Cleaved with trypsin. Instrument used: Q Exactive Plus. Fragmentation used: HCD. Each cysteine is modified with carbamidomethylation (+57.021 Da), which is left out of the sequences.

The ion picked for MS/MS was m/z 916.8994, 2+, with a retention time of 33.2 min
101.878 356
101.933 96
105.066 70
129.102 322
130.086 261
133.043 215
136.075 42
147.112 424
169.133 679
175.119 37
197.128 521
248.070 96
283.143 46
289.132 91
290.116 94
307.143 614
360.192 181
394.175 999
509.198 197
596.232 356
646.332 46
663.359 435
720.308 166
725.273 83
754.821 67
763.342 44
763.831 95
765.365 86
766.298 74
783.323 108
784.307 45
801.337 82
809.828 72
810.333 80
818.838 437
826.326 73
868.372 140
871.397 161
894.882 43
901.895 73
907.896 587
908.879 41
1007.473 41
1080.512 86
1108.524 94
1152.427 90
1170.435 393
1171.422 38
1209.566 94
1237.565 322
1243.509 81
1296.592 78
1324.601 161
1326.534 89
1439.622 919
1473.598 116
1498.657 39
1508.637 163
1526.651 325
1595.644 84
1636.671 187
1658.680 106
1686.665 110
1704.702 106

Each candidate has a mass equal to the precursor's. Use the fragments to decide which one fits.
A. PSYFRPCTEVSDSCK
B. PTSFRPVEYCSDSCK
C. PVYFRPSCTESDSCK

C, PVYFRPSCTESDSCK. Match counts for b and y ions: 13 for A, 13 for B and 24 for C.

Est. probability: 99%
Identified fragments:
y(1)-H2O+	129.102
y(1)-NH3+	130.086
imm C(cam)	133.043
imm Y	136.075
y(1)+	147.112
a(2)+	169.133
b(2)+	197.128
SC internal	248.070
y(2)-H2O+	289.132
y(2)-NH3+	290.116
y(2)+	307.143
b(3)+	360.192
y(3)+	394.175
y(4)+	509.198
y(5)+	596.232
b(5)-NH3+	646.332
b(5)+	663.359
b(12)++	720.308
y(6)+	725.273
b(13)-H2O++	754.821
b(13)++	763.831
y(13)-H2O++	809.828
y(13)-NH3++	810.333
y(13)++	818.838
y(7)+	826.326
y(14)++	868.372
prec-H2O++	907.896
b(8)+	1007.473
b(9)+	1108.524
y(10)-H2O+	1152.427
y(10)+	1170.435
a(10)+	1209.566
b(10)+	1237.565
b(11)+	1324.601
y(11)+	1326.534
b(12)+	1439.622
y(12)+	1473.598
a(13)+	1498.657
b(13)-H2O+	1508.637
b(13)+	1526.651
y(13)+	1636.671